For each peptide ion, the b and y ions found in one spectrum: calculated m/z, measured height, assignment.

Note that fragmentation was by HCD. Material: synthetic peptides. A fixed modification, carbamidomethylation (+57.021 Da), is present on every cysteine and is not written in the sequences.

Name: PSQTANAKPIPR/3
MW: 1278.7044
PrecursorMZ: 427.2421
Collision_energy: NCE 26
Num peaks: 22
175.119 2 y_1
185.092 8 b_2
241.658 7 y_4 2+
272.172 8 y_2
305.705 2 y_5 2+
313.151 4 b_3
385.256 2 y_3
398.245 2 y_7 2+
414.198 4 b_4
433.764 5 y_8 2+
482.309 100 y_4
484.288 20 y_9 2+
485.235 3 b_5
548.317 19 y_10 2+
591.833 82 y_11 2+
599.278 5 b_6
610.404 6 y_5
670.315 8 b_7
681.441 4 y_6
795.484 5 y_7
866.521 4 y_8
967.568 5 y_9

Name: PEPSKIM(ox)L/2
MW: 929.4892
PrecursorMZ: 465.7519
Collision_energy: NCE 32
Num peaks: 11
132.102 8 y_1
227.103 54 b_2
279.137 9 y_2
352.704 18 y_6 2+
392.221 7 y_3
520.316 10 y_4
607.348 11 y_5
652.366 2 b_6
704.401 100 y_6
799.402 2 b_7
833.444 5 y_7

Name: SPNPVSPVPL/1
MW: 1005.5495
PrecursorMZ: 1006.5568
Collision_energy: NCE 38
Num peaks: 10
185.092 36 b_2
229.155 100 y_2
299.135 23 b_3
328.223 2 y_3
396.188 19 b_4
425.276 1 y_4
495.256 21 b_5
582.288 8 b_6
679.341 3 b_7
778.409 2 b_8

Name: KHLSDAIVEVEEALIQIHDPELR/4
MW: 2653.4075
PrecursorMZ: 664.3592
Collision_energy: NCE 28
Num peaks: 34
175.119 13 y_1
266.161 4 b_2
288.203 17 y_2
326.674 4 b_6 2+
379.245 2 b_3
383.216 17 b_7 2+
432.751 20 b_8 2+
440.238 7 y_7 2+
497.272 57 b_9 2+
504.267 11 y_8 2+
514.298 48 y_4
546.806 26 b_10 2+
554.633 4 y_14 3+
560.809 41 y_9 2+
581.304 2 b_5
611.327 15 b_11 2+
617.351 37 y_10 2+
629.325 13 y_5
652.341 28 b_6
652.870 54 y_11 2+
675.849 15 b_12 2+
711.367 11 b_13 2+
717.391 67 y_12 2+
765.425 74 b_7
781.912 100 y_13 2+
831.446 63 y_14 2+
864.494 30 b_8
879.468 13 y_7
895.968 52 y_15 2+
945.502 22 y_16 2+
993.536 37 b_9
1007.527 17 y_8
1092.605 9 b_10
1120.611 9 y_9

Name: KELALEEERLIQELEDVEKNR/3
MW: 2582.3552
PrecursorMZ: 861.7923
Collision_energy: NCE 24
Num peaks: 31
175.119 35 y_1
258.145 18 b_2
289.162 12 y_2
371.229 24 b_3
417.257 24 y_3
442.266 29 b_4
546.299 18 y_4
555.350 29 b_5
606.335 24 b_10 2+
630.315 29 y_10 2+
645.368 47 y_5
662.877 35 b_11 2+
684.393 12 b_6
726.906 35 b_12 2+
760.395 24 y_6
791.428 47 b_13 2+
821.450 12 y_13 2+
847.970 65 b_14 2+
885.971 35 y_14 2+
889.437 35 y_7
912.491 24 b_15 2+
950.492 47 y_15 2+
970.005 35 b_16 2+
1002.521 24 y_8
1015.013 76 y_16 2+
1071.556 65 y_17 2+
1084.060 18 b_18 2+
1107.074 41 y_18 2+
1131.564 24 y_9
1163.616 100 y_19 2+
1228.137 59 y_20 2+

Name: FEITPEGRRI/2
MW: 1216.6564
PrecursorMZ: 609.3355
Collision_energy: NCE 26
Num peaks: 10
277.118 42 b_2
288.203 6 y_2
390.202 18 b_3
414.738 14 y_7 2+
471.280 100 y_8 2+
491.250 15 b_4
501.326 20 y_4
543.788 29 b_9 2+
717.345 9 b_6
727.421 14 y_6

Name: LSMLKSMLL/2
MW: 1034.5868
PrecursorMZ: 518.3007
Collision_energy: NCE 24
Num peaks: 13
132.102 44 y_1
201.123 100 b_2
245.186 12 y_2
332.164 7 b_3
418.243 13 y_7 2+
445.248 5 b_4
452.753 18 b_8 2+
591.353 16 y_5
704.438 21 y_6
791.415 35 b_7
835.478 43 y_7
904.499 58 b_8
922.510 39 y_8